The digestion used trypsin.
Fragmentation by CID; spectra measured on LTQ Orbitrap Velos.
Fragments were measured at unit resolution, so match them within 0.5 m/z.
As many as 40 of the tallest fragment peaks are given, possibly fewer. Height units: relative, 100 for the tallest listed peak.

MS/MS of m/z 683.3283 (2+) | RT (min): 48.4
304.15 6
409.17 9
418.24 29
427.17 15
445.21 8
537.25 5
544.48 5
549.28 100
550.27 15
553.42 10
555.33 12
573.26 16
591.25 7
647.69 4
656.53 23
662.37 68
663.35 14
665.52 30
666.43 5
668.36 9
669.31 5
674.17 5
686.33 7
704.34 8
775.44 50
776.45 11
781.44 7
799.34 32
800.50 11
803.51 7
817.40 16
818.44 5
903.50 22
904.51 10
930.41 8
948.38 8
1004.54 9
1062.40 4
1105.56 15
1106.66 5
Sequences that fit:
1. EMTTQLIMNER (99%)
Modified residues: none | Calculated monoisotopic mass: 1364.6428 Da | Mass error: -0.6 ppm | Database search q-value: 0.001
Peak assignments: y2 (304.15), y3 (418.24), b4-H2O (445.21), y9-H2O^2+ (544.48), y4 (549.28), y4 isotope (550.27), y9^2+ (553.42), b5-H2O (573.26), b5 (591.25), y5 (662.37), y5 isotope (663.35), b6-H2O (686.33), b6 (704.34), y6 (775.44), y6 isotope (776.45), b7-H2O (799.34), b7-H2O isotope (800.50), b7 (817.40), b7 isotope (818.44), y7 (903.50), y7 isotope (904.51), b8-H2O (930.41), b8 (948.38), y8 (1004.54), b9 (1062.40), y9 (1105.56), y9 isotope (1106.66)